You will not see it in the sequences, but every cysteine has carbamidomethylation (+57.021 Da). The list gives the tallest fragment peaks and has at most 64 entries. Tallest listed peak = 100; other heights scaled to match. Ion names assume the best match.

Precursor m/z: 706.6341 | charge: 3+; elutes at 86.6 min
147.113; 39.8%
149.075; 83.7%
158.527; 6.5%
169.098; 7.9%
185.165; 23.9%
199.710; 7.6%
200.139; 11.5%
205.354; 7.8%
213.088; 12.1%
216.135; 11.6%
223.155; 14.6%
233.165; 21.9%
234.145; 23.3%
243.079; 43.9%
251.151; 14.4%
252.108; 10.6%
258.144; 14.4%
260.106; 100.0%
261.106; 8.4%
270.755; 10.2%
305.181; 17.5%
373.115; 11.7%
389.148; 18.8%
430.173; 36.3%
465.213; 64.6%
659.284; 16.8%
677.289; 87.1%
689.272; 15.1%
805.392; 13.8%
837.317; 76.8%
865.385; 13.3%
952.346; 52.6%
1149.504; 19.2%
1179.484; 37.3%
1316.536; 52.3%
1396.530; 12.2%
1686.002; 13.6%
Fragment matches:
m/z 147.113: y1
m/z 213.088: internal PD
m/z 216.135: y2-H2O
m/z 223.155: internal HI-CO
m/z 234.145: y2
m/z 243.079: b2-NH3
m/z 251.151: internal HI
m/z 252.108: internal HN
m/z 260.106: b2
m/z 305.181: y3
m/z 373.115: internal DCP
m/z 389.148: b3
m/z 430.173: internal EYH
m/z 465.213: y4
m/z 659.284: y6-H2O
m/z 677.289: y6
m/z 689.272: b5
m/z 837.317: y7
m/z 865.385: y14^2
m/z 952.346: y8
m/z 1149.504: b9-NH3
m/z 1179.484: y10
m/z 1316.536: y11
Possible identities:
  MQEYHIHNLDCPDCASK, probability 99%
Molecular formula: C87H132N26O30S3; Calculated mass: 2116.8765 Da; Precursor mass error: +1.9 ppm; Matched intensity: 76%; Bond coverage: 12 of 16; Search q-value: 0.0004; From protein: Cadmium, zinc and cobalt-transporting ATPase (cadA, Q59465); Order not fixed by the main ion series: M1-Q2, Y4-H5, N8-L9, P12-D13

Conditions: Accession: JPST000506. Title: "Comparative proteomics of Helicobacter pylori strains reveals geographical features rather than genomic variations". The sample: organism: Helicobacter pylori. Digestion enzyme: trypsin.